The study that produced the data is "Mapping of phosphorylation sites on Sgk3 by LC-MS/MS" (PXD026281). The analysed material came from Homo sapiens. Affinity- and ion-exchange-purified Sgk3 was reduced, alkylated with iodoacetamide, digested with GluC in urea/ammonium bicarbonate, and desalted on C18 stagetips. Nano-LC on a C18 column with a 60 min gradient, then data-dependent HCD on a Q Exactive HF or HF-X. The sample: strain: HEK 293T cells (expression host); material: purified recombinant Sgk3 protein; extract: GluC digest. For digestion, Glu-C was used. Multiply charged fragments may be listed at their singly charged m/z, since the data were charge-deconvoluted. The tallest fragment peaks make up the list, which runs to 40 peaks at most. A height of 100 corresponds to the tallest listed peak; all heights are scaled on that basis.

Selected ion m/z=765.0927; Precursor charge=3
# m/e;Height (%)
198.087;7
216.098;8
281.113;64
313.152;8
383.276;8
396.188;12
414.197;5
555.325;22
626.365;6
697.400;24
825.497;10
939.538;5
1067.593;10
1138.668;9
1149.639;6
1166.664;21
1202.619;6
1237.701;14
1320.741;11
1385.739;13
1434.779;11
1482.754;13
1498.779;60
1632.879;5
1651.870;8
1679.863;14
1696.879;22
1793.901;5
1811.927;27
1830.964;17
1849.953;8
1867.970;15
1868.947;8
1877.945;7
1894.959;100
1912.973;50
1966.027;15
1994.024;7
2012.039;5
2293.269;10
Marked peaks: -
Rank 1: no confident match
Neutral mass: 2292.256 Da